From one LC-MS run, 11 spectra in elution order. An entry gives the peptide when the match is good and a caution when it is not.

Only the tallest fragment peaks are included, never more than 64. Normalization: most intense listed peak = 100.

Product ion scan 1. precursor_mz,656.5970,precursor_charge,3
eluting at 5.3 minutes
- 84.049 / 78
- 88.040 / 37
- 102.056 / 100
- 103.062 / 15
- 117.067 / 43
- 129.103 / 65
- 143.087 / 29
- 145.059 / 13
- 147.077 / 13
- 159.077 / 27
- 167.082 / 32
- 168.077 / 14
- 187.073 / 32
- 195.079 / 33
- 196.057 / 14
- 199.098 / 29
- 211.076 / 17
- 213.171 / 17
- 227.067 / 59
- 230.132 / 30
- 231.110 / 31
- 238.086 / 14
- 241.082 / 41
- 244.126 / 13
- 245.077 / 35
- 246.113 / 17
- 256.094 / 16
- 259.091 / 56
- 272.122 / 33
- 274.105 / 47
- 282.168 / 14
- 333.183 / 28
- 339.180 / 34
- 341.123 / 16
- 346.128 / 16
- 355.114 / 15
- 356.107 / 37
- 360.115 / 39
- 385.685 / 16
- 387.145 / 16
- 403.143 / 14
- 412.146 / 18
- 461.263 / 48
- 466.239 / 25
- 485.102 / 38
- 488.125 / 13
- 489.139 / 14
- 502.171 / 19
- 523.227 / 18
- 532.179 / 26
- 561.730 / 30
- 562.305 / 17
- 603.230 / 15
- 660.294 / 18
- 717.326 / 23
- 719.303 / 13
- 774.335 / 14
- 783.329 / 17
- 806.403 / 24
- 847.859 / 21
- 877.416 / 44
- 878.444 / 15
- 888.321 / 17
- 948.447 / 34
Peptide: SGEEEEDEDAAEDTKDKA (very strong)
Matched intensity: 42% | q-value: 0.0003
Explained peaks: imm. D at 88.04; imm. E at 102.06; imm. E M+1 at 103.06; a_2 at 117.07; b_2 at 145.06; a_3 at 246.11; b_3-H2O at 256.09; int(AAE) at 272.12; b_3 at 274.11; y_3 at 333.18; y_6^2 at 339.18; int(EDT) at 346.13; int(EDAA) at 387.15; b_4 at 403.14; y_4 at 461.26; y_9-NH3^2 at 466.24; int(EDED) at 489.14; y_10-H2O^2 at 523.23; b_5 at 532.18; y_5 at 562.31; y_6-NH3 at 660.29; y_14-H2O^2 at 774.34; y_14^2 at 783.33; y_7 at 806.40; y_15^2 at 847.86; y_8 at 877.42; y_9 at 948.45

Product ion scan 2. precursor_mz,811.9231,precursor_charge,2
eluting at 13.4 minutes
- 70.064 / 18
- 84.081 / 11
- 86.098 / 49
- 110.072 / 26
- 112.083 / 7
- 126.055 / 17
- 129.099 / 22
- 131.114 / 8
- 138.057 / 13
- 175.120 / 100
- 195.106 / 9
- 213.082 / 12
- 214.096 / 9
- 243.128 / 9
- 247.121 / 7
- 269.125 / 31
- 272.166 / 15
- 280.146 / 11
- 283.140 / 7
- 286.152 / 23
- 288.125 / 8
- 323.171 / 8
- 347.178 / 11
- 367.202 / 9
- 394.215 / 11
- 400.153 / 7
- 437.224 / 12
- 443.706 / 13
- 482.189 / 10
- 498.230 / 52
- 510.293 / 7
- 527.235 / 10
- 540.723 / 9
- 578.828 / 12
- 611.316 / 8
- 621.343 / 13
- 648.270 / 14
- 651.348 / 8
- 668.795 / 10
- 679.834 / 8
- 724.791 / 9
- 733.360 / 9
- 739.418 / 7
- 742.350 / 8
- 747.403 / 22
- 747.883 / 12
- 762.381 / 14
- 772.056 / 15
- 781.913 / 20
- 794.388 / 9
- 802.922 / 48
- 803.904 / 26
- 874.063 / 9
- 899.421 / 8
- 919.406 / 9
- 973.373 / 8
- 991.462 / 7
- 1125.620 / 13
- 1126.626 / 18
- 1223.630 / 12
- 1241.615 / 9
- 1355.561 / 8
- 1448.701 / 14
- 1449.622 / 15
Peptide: ERPDLSMGVAIAAHR (strong)
Matched intensity: 45% | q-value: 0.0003
Explained peaks: imm. P at 70.06; imm. L/I at 86.10; imm. H at 110.07; y_1 at 175.12; b_2-NH3 at 269.13; b_2 at 286.15; y_4-NH3 at 437.22; b_8^2 at 443.71; b_4 at 498.23; b_5 at 611.32; y_6-NH3 at 621.34; y_14^2 at 747.40; precursor-H2O^2 at 802.92; y_11 at 1125.62; b_12-NH3 at 1223.63

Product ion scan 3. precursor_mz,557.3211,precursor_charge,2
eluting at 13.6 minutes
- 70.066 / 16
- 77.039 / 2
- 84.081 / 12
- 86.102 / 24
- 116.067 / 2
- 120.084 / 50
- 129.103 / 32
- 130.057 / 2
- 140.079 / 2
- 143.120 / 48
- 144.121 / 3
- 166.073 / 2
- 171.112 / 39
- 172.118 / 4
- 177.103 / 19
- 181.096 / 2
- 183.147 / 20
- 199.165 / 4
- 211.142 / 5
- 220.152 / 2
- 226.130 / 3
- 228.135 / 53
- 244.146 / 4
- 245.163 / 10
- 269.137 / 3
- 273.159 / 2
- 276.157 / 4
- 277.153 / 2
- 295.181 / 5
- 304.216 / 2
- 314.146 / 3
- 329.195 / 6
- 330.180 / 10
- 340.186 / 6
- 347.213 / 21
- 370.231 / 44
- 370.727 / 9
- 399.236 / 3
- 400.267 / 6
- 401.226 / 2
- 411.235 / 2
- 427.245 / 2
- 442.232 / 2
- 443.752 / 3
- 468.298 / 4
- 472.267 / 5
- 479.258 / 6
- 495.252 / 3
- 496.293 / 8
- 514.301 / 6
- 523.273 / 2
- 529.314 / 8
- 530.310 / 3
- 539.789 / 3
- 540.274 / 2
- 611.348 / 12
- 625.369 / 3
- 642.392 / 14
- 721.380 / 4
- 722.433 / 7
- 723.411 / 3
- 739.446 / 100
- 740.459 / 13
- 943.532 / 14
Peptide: GLGFPIERPK (very strong)
Matched intensity: 74% | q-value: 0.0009
Explained peaks: imm. P at 70.07; imm. K-NH3 at 84.08; imm. F at 120.08; y_1-H2O at 129.10; a_2 at 143.12; a_2 M+1 at 144.12; b_2 at 171.11; b_2 M+1 at 172.12; int(PI-CO) at 183.15; int(PI) at 211.14; b_3 at 228.14; int(PIE) at 340.19; y_6^2 at 370.23; y_6^2 M+1 at 370.73; int(IER) at 399.24; y_3 at 400.27; y_7^2 at 443.75; b_5 at 472.27; int(PIER) at 496.29; y_4 at 529.31; y_4 M+1 at 530.31; y_5-NH3 at 625.37; y_5 at 642.39; y_6-NH3 at 722.43; y_6 at 739.45; y_6 M+1 at 740.46; y_8 at 943.53

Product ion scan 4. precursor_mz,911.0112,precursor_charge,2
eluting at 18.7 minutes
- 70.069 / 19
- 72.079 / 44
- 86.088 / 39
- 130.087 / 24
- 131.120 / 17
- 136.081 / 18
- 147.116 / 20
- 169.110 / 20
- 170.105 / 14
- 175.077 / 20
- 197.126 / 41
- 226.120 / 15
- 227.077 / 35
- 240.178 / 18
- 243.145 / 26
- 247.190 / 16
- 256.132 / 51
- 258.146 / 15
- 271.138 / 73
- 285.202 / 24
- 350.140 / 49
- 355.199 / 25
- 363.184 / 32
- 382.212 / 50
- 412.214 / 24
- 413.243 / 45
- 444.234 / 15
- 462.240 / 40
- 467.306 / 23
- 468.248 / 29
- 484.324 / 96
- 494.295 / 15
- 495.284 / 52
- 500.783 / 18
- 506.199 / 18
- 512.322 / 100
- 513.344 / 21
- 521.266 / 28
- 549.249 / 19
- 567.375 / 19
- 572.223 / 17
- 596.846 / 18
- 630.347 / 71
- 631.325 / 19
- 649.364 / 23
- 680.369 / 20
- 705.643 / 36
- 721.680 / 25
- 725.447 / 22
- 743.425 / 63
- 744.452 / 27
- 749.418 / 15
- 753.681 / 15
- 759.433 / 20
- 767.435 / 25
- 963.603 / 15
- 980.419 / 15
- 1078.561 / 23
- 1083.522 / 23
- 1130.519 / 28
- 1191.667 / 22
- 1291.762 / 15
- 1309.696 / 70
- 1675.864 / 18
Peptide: KGVNLPGTPVDLPAVSEK (strong)
Matched intensity: 57% | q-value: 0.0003
Explained peaks: imm. V at 72.08; y_1-NH3 at 130.09; y_1 at 147.12; int(PV) at 197.13; int(PGT) at 256.13; y_2-H2O at 258.15; int(GVN) at 271.14; b_3 at 285.20; int(GTPV) at 355.20; y_3 at 363.18; b_4-NH3 at 382.21; y_4-H2O at 444.23; y_4 at 462.24; a_5 at 484.32; b_5-H2O at 494.30; b_5-NH3 at 495.28; b_5 at 512.32; y_6 at 630.35; b_7-NH3 at 649.36; b_14^2 at 680.37; y_7-H2O at 725.45; y_7 at 743.43; b_8-H2O at 749.42; b_8 at 767.44; b_11 at 1078.56; b_12 at 1191.67; y_13 at 1309.70; y_17-NH3 at 1675.86

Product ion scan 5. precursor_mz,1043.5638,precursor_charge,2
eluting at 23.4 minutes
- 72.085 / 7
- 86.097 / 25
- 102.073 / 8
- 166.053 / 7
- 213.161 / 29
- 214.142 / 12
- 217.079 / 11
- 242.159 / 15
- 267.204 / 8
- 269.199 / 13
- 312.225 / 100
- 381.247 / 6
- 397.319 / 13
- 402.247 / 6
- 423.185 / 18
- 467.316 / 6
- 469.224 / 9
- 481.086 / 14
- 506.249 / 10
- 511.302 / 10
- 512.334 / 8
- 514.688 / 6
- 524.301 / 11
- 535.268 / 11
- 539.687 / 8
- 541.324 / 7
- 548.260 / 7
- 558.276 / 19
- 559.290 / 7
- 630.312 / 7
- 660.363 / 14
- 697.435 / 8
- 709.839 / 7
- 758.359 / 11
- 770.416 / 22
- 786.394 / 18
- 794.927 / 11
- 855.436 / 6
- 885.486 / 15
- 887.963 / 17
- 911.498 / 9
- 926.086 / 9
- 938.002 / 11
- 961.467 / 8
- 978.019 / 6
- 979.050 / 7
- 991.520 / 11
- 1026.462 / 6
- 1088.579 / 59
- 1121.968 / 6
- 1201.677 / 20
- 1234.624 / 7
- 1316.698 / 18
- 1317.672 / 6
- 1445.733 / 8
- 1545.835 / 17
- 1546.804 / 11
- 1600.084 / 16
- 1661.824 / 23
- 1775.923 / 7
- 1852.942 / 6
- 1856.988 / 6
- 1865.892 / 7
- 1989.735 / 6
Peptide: VLVISEEDLPYMRPPLSK (very strong)
Matched intensity: 52% | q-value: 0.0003
Explained peaks: imm. L/I at 86.10; b_2 at 213.16; int(SE) at 217.08; b_3 at 312.23; b_5 at 512.33; y_5-NH3 at 524.30; y_5 at 541.32; int(PYMR) at 548.26; y_6 at 697.44; b_7 at 770.42; b_8 at 885.49; y_15^2 at 887.96; b_17-H2O^2 at 961.47; y_8 at 991.52; y_9 at 1088.58; y_10 at 1201.68; y_11 at 1316.70; y_12 at 1445.73; b_13 at 1545.84; y_14 at 1661.82; b_16 at 1852.94; y_16-NH3 at 1856.99

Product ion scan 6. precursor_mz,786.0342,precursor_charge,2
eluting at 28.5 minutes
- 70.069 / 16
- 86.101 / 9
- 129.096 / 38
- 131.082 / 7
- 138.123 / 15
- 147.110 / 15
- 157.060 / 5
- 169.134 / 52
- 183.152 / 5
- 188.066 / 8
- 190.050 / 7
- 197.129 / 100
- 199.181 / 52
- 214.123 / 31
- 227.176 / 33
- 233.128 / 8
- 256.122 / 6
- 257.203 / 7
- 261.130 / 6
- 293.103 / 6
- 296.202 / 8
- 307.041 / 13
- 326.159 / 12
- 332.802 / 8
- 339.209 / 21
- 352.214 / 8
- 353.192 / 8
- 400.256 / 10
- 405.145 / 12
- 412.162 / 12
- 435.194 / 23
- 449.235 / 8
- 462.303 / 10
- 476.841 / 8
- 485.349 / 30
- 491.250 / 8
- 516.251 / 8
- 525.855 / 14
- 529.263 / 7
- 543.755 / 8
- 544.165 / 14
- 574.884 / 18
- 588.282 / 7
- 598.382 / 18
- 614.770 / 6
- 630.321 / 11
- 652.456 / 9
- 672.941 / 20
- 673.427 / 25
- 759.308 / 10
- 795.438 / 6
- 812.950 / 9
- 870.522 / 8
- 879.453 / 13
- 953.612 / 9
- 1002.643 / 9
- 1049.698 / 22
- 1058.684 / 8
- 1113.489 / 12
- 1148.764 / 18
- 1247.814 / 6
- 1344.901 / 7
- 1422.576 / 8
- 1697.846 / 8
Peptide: ILPVVPQLIIPIKK (strong)
Matched intensity: 24% | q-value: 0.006
Explained peaks: y_1 at 147.11; a_2 at 199.18; b_2 at 227.18; y_8^2 at 476.84; y_4 at 485.35; y_10^2 at 574.88; y_12^2 at 672.94; y_9 at 1049.70; y_10 at 1148.76; y_11 at 1247.81; y_12 at 1344.90

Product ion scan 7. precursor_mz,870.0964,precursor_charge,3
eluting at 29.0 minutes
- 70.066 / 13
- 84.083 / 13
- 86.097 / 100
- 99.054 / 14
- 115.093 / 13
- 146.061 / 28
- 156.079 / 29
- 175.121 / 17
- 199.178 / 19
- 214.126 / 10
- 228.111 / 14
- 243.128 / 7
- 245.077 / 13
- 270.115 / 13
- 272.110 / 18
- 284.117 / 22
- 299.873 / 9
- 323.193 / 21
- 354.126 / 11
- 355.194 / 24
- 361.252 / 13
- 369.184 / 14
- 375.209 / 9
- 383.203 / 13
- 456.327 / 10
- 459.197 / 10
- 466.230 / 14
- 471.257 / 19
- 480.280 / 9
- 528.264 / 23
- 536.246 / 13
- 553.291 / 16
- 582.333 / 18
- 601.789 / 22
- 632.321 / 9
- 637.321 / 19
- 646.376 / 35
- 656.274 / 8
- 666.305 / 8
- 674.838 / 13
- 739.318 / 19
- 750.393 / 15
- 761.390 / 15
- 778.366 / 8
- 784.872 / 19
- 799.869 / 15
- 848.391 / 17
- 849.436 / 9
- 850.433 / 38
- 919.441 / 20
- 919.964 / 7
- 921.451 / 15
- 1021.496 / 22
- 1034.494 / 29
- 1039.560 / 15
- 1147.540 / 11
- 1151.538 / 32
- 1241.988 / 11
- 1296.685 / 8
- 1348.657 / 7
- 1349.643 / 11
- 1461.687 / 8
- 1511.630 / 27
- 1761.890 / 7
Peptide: IENHQGVVNIDEIIDASDGIMVAR (strong)
Matched intensity: 30% | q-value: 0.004
Explained peaks: imm. L/I at 86.10; y_1 at 175.12; b_2 at 243.13; b_11-NH3^2 at 601.79; y_6 at 646.38; b_12-NH3^2 at 666.31; b_12^2 at 674.84; y_7 at 761.39; b_7 at 778.37; y_8 at 848.39; y_9 at 919.44; y_10 at 1034.49; y_11 at 1147.54; b_12 at 1348.66; b_12 M+1 at 1349.64; b_13 at 1461.69

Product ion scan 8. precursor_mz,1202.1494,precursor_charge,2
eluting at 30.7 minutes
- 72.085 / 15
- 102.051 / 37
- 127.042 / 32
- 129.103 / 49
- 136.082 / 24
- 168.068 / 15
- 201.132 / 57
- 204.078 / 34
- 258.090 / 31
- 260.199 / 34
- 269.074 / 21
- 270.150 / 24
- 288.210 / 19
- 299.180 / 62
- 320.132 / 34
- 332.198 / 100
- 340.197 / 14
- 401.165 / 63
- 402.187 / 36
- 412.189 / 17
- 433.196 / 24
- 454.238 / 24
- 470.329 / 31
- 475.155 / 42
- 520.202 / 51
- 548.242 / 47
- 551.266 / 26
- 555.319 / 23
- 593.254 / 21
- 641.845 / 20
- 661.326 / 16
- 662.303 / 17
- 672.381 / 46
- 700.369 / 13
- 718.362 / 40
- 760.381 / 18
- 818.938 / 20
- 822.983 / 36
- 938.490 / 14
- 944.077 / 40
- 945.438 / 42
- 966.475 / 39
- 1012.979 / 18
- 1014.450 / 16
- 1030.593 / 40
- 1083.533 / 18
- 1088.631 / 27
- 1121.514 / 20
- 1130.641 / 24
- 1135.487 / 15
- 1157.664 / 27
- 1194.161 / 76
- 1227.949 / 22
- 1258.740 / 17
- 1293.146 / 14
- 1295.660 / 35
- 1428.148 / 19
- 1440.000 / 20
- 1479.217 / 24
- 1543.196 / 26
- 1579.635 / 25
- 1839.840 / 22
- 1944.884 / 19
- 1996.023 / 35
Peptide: DIDGFLVGGASLKPDFVQIVNAK (strong)
Matched intensity: 30% | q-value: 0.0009
Explained peaks: y_1-H2O at 129.10; a_2 at 201.13; int(DGF) at 320.13; y_3 at 332.20; b_4 at 401.17; b_5 at 548.24; b_6 at 661.33; y_6 at 672.38; int(PDFVQI) at 700.37; b_7 at 760.38; b_10 at 945.44; b_11-H2O at 1014.45; y_20^2 at 1030.59; y_10 at 1130.64; y_11 at 1258.74

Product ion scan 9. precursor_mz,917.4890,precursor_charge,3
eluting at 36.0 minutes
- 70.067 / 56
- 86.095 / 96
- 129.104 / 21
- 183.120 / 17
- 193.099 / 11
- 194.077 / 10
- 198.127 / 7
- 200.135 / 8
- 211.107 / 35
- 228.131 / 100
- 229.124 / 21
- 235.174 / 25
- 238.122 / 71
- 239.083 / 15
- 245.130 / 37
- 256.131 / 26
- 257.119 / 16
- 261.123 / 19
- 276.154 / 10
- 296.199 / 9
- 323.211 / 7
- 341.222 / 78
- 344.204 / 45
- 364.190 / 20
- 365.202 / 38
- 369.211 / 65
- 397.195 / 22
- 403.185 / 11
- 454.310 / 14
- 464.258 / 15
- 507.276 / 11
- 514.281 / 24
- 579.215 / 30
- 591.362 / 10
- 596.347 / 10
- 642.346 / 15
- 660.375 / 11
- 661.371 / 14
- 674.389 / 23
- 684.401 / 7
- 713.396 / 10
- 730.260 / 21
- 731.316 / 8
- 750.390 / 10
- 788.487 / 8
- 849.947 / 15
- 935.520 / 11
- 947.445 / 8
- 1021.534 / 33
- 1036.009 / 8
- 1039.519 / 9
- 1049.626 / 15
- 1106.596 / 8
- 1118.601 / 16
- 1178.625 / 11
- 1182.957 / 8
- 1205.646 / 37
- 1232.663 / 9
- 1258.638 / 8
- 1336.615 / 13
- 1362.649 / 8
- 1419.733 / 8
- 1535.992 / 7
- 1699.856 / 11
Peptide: LNLPTGIPFVYELDENFKPVVSMK (strong)
Matched intensity: 64% | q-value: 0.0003
Explained peaks: imm. P at 70.07; imm. L/I at 86.10; y_1-H2O at 129.10; a_2 at 200.14; b_2-NH3 at 211.11; b_2 at 228.13; int(LD) at 229.12; int(PTG-H2O) at 238.12; int(PF) at 245.13; int(PTG) at 256.13; y_2-NH3 at 261.12; int(PVV) at 296.20; b_3-H2O at 323.21; b_3 at 341.22; int(PFV) at 344.20; y_3 at 365.20; y_4 at 464.26; int(PVVSM) at 514.28; b_6 at 596.35; y_6-H2O at 642.35; y_6 at 660.38; y_7 at 788.49; y_14^2 at 849.95; y_8 at 935.52; y_17^2 at 1021.53; y_9 at 1049.63; y_19^2 at 1106.60; y_10 at 1178.63; y_21^2 at 1205.65

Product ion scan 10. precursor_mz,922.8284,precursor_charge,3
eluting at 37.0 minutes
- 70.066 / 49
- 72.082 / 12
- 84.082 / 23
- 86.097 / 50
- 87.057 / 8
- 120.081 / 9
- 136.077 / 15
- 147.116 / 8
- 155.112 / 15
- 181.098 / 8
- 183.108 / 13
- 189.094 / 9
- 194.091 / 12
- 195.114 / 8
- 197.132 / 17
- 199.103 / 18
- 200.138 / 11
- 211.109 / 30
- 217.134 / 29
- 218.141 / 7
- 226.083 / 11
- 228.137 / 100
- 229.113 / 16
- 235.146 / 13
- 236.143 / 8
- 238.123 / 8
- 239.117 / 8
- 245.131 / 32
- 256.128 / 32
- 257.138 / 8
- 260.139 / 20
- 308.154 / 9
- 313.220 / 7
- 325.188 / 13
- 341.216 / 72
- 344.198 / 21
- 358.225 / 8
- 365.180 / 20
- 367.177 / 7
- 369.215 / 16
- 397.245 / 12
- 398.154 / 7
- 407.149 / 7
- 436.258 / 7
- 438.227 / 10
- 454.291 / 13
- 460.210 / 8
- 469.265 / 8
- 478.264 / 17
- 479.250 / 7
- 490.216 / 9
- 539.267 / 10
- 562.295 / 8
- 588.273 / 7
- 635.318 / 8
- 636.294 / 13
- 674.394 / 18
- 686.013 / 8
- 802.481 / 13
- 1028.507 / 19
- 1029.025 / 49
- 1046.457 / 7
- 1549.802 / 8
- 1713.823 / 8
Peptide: LNLPTGIPFVYELDENFKPVVSM[+15.9949]K (very weak); else LNLP[+15.9949]TGIPFVYELDENFKPVVSMK (very weak); else LNLPTGIPFVYELDENFKP[+15.9949]VVSMK (very weak); else LNLPTGIP[+15.9949]FVYELDENFKPVVSMK (very weak)
Explained peaks under the best match: imm. P at 70.07; imm. V at 72.08; imm. K-NH3 at 84.08; imm. L/I at 86.10; imm. N at 87.06; imm. F at 120.08; imm. Y at 136.08; y_1 at 147.12; a_2 at 200.14; b_2-NH3 at 211.11; b_2 at 228.14; int(PTG-H2O) at 238.12; int(PTG) at 256.13; a_3 at 313.22; int(NLP) at 325.19; b_3 at 341.22; int(PFV) at 344.20; int(LPTG) at 369.22; y_5-NH3 at 562.30; int(PFVYE) at 636.29

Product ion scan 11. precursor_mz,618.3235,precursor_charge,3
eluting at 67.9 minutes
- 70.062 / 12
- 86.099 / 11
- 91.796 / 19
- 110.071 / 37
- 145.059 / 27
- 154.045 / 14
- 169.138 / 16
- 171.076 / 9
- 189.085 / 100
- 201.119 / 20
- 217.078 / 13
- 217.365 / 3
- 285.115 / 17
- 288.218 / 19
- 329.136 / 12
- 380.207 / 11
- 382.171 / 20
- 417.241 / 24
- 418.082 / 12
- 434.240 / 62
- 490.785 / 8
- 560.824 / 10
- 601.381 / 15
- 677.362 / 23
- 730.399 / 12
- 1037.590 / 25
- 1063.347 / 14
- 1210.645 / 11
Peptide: SEVPSGASTGIHEALELR (strong)
Matched intensity: 63% | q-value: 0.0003
Explained peaks: imm. L/I at 86.10; imm. H at 110.07; int(SG) at 145.06; a_2 at 189.09; b_2 at 217.08; y_3 at 417.24; y_7^2 at 434.24; y_8^2 at 490.79; y_10-H2O^2 at 560.82; y_5 at 601.38; y_13^2 at 677.36; y_6 at 730.40; y_9 at 1037.59

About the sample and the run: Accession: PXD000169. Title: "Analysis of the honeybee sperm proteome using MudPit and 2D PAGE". The sample analysed here came from Apis mellifera. For digestion, trypsin was used.